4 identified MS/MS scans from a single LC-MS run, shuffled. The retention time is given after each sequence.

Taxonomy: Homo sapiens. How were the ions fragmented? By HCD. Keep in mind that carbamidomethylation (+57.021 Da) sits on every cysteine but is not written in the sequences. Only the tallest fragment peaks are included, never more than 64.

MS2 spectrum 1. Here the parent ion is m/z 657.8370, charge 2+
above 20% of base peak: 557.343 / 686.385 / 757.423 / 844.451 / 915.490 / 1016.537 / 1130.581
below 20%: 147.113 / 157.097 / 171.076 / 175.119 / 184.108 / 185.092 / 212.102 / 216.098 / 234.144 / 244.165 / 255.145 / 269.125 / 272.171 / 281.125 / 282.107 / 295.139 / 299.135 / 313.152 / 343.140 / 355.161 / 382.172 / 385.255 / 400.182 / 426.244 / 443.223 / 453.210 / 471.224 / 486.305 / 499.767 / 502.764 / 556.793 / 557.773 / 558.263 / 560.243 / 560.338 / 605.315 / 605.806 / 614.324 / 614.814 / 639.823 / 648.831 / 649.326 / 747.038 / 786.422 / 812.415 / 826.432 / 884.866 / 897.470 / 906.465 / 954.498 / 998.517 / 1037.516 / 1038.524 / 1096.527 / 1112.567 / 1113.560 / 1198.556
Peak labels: a2 (157.097) | y1 (175.119) | int PN-CO (184.108) | b2 (185.092) | int PN (212.102) | int NT (216.098) | y2-NH3 (255.145) | y2 (272.171) | b3-H2O (281.125) | b3-NH3 (282.107) | int PNT-H2O (295.139) | b3 (299.135) | int PNT (313.152) | b4-H2O (382.172) | y3 (385.255) | b4 (400.182) | a5 (443.223) | b5-H2O (453.210) | b5 (471.224) | y4 (486.305) | y10-H2O(2+) (499.767) | y11-H2O(2+) (556.793) | y5 (557.343) | y12-H2O(2+) (605.315) | y12-NH3(2+) (605.806) | y12(2+) (614.324) | precursor-H2O(2+) (648.831) | precursor-NH3(2+) (649.326) | y6 (686.385) | y7 (757.423) | y8-H2O (826.432) | y8 (844.451) | y9-H2O (897.470) | y9 (915.490) | y10-H2O (998.517) | y10 (1016.537) | y11-H2O (1112.567) | y11-NH3 (1113.560) | y11 (1130.581)
Possible peptides:
#1 SPNTASAEATLPR [0.99]
Eluted at 46.3 min

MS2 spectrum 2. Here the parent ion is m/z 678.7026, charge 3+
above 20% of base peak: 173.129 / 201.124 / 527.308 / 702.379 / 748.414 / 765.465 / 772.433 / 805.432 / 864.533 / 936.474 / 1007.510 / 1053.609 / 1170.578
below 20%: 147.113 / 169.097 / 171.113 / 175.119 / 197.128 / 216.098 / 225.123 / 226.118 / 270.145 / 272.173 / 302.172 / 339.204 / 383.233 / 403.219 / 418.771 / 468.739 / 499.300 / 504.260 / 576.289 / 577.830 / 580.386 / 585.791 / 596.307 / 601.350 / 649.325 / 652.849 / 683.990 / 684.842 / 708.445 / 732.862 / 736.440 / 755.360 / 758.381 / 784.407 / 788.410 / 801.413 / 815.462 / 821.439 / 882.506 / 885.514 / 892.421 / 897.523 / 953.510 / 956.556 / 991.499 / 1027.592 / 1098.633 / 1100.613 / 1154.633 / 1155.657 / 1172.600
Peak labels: y1 (147.113) | b3-NH3(2+) (169.097) | int PQ (226.118) | int PQL (339.204) | b7(2+) (383.233) | y7(2+) (403.219) | y8(2+) (468.739) | y9(2+) (504.260) | b5 (580.386) | y10(2+) (585.791) | y5 (601.350) | b6 (708.445) | y6 (748.414) | b7 (765.465) | y14(2+) (784.407) | y7-NH3 (788.410) | y7 (805.432) | b8 (864.533) | y8 (936.474) | y17(2+) (953.510) | y9 (1007.510) | b9 (1027.592) | b10 (1098.633) | y10 (1170.578)
Possible peptides:
#1 KPQLLQGVYAMGFNRPSK [0.99]
Eluted at 67.1 min

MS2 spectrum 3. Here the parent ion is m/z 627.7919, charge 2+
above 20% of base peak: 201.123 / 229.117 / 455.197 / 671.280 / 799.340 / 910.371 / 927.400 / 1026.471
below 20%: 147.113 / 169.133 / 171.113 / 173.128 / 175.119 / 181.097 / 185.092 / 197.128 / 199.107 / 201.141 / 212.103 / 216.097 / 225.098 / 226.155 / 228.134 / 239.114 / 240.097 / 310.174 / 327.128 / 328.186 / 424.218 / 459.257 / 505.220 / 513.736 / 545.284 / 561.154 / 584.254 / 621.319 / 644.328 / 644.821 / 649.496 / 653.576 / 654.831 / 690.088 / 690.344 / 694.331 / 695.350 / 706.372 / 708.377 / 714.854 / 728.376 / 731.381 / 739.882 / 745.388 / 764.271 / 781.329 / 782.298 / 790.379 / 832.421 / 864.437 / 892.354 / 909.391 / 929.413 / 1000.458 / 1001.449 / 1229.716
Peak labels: y1 (147.113) | a2 (201.123) | int QS (216.097) | int VQ (228.134) | b2 (229.117) | y2 (310.174) | b3 (328.186) | y3 (424.218) | y7-H2O(2+) (455.197) | y8-NH3(2+) (505.220) | y8(2+) (513.736) | y4 (584.254) | y5 (671.280) | y6-H2O (781.329) | y6 (799.340) | y7-H2O (909.391) | y7-NH3 (910.371) | y7 (927.400) | y8 (1026.471)
Possible peptides:
#1 DLVQQSCNYK [0.99]
Eluted at 43.9 min

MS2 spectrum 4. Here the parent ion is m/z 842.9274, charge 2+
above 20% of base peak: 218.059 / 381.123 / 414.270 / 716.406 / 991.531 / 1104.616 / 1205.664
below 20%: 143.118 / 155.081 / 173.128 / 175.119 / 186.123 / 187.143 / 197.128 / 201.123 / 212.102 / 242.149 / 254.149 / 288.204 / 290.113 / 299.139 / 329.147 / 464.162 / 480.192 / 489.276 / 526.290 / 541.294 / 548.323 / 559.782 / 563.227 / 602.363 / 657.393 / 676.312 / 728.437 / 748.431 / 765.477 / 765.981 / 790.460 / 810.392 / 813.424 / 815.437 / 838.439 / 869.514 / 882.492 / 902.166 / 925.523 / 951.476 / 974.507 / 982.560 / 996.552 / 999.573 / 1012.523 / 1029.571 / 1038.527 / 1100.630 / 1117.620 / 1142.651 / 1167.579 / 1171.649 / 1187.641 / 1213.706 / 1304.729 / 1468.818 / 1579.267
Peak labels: int VT-CO (173.128) | y1 (175.119) | int VT (201.123) | b2 (218.059) | y2 (288.204) | b3 (381.123) | b4 (480.192) | y4 (489.276) | b5-H2O (563.227) | y5 (602.363) | b6-H2O (676.312) | y6 (716.406) | y8-NH3 (974.507) | y8 (991.531) | y9 (1104.616) | y10 (1205.664) | y11 (1304.729)
Possible peptides:
#1 GCYVTIFQNISNLR [0.99]
Probably co-isolated: VLQEALCVISGVPGLK, 2+, precursor 841.98. Ions: y4 (414.270) | b5 (541.294) | y7 (657.393) | y10 (1029.571)
Eluted at 93.5 min